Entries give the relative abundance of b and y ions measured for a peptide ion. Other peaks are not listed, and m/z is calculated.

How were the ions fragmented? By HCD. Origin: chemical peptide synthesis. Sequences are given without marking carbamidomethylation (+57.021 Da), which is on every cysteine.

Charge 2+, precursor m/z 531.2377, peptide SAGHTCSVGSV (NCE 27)
118.086 70 y1
159.076 24 b2
205.118 94 y2
262.140 69 y3
353.157 13 b4
361.208 10 y4
400.671 10 b8++
429.182 13 b9++
454.204 12 b5
472.698 34 b10++
614.235 23 b6
701.267 43 b7
800.336 100 b8
857.357 95 b9
903.399 30 y9
944.389 46 b10

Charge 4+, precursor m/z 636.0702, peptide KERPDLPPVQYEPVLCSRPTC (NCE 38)
179.048 100 y1
258.145 3 b2
280.096 11 y2
370.208 11 b6++
377.149 21 y3
390.660 3 y6++
414.246 6 b3
418.735 44 b7++
467.261 41 b8++
516.795 43 b9++
533.250 5 y4
545.263 8 y9++
580.825 59 b10++
620.282 40 y5
626.326 24 b5
662.356 17 b11++
670.344 11 b17+++
722.377 4 b18+++
726.878 18 b12++
739.410 26 b6
775.404 3 b13++
780.313 70 y6
836.462 9 b7
893.397 65 y7
992.465 14 y8
1032.584 18 b9
1089.518 55 y9
1160.642 10 b10

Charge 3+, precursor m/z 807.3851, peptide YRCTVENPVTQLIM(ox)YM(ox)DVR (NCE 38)
175.119 19 y1
274.187 57 y2
320.172 5 b2
389.214 7 y3
462.206 10 b7++
510.732 9 b8++
536.250 5 y4
581.250 8 b4
680.318 11 b5
699.313 8 y5
809.361 32 b6
846.348 9 y6
923.404 100 b7
959.432 11 y7
1119.525 8 b9
1200.575 3 y9
1220.573 5 b10
1301.623 3 y10
1348.631 5 b11

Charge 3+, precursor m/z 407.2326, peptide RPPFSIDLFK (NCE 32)
147.113 34 y1
254.161 100 b2
294.181 40 y2
351.214 5 b3
407.265 31 y3
498.282 28 b4
522.292 35 y4
585.314 29 b5
635.376 10 y5
722.408 18 y6
813.425 3 b7

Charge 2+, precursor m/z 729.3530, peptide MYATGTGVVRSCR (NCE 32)
175.119 87 y1
295.111 100 b2
366.148 38 b3
422.182 26 y3
546.783 30 y10++
582.301 36 y11++
663.833 48 y12++
991.510 33 y9
1283.587 40 b12

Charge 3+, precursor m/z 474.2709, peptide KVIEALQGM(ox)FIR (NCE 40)
175.119 93 y1
228.171 10 b2
271.171 21 b5++
288.203 37 y2
341.255 16 b3
435.271 69 y3
470.297 21 b4
541.334 100 b5
582.307 10 y4
639.328 62 y5
654.419 24 b6
767.387 22 y6
782.477 3 b7

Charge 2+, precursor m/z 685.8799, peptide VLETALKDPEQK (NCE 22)
147.113 4 y1
213.160 7 b2
275.171 12 y2
342.202 3 b3
443.250 2 b4
501.267 100 y4
514.287 7 b5
515.282 8 y9++
579.804 16 y10++
612.827 1 b11++
616.294 8 y5
627.371 8 b6
636.346 8 y11++
744.389 9 y6
755.466 3 b7
857.473 10 y7
870.493 85 b8
928.510 5 y8
1029.557 5 y9
1096.589 10 b10
1158.600 6 y10
1224.647 4 b11

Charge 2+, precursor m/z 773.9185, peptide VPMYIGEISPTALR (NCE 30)
175.119 6 y1
197.128 21 b2
328.169 15 b3
491.232 25 b4
557.341 14 y5
604.316 9 b5
644.373 31 y6
724.384 24 y13++
757.457 22 y7
790.380 3 b7
886.499 14 y8
903.464 2 b8
943.521 100 y9
1056.605 45 y10
1219.668 29 y11
1350.709 18 y12
1447.761 3 y13